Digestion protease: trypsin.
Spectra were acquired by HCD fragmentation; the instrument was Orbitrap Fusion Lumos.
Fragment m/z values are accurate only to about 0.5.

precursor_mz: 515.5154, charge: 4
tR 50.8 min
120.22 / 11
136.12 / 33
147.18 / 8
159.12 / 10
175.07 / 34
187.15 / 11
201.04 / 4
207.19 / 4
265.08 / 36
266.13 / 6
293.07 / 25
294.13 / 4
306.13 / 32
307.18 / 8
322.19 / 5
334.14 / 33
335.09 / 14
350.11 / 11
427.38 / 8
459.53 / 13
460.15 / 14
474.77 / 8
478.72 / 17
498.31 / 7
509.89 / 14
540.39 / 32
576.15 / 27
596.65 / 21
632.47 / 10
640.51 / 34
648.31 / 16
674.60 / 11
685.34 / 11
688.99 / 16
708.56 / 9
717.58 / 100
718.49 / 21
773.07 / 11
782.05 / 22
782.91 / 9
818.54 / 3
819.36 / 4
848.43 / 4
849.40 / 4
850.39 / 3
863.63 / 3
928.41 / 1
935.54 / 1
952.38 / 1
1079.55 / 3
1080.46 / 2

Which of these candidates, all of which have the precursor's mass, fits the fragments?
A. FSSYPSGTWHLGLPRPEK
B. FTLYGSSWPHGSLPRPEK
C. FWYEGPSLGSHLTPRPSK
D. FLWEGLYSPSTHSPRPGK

FWYEGPSLGSHLTPRPSK, choice C. The counts of b and y ions that match are 8 for A, 5 for B, 17 for C and 4 for D.

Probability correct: 99%
Matched peaks:
immonium F	120.22
immonium Y	136.12
y1	147.18
immonium W	159.12
y5^2	293.07
a2	306.13
b2	334.14
y12^3	427.38
y14^3	478.72
y10^2	540.39
y16^3	576.15
y11^2	596.65
y12^2	640.51
y6	685.34
y13^2	688.99
y14-18^2	708.56
y14^2	717.58
y15-18^2	773.07
y15^2	782.05
y16^2	863.63
y8	935.54
y10	1079.55
y10 M+1	1080.46